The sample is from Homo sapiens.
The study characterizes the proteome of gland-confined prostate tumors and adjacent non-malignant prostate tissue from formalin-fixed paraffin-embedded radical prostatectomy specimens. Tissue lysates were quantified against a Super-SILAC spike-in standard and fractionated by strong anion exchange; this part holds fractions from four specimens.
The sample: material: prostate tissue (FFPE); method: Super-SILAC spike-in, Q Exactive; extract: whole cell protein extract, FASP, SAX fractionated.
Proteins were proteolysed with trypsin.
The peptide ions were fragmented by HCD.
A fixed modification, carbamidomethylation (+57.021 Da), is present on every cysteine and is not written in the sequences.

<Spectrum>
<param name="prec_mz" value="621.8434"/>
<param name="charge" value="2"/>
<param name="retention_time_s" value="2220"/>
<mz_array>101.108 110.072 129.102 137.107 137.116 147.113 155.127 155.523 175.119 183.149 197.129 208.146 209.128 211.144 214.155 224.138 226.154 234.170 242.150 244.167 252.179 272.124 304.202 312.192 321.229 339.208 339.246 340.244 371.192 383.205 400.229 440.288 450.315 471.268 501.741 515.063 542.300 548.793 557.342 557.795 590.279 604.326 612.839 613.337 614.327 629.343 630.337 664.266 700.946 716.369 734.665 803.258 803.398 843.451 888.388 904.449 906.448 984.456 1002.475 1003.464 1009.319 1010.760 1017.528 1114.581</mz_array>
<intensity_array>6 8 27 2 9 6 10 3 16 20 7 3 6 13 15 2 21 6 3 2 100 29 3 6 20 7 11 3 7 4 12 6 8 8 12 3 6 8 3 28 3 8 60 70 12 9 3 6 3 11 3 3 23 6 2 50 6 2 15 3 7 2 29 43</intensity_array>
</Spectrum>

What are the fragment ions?
* 175.119 = y1+
* 400.229 = y3+
* 471.268 = y4+
* 542.300 = y5+
* 629.343 = y6+
* 716.369 = y7+
* 803.398 = y8+
* 904.449 = y9+
* 1017.528 = y10+
* 1114.581 = y11+
* 557.795 = y11++
* 226.154 = b2+
* 440.288 = b4+
* 843.451 = b9+
* 383.205 = y3-NH3+
* 548.793 = y11-H2O++
* 208.146 = b2-H2O+
* 209.128 = b2-NH3+
* 321.229 = b3-H2O+
* 101.108 = a1+
* 612.839 = p-H2O++
* 613.337 = p-NH3++
* 183.149 = internal PL-CO
* 211.144 = internal PL
* 312.192 = internal PLT

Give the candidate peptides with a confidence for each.
KPLTSSSAAPQR (99%)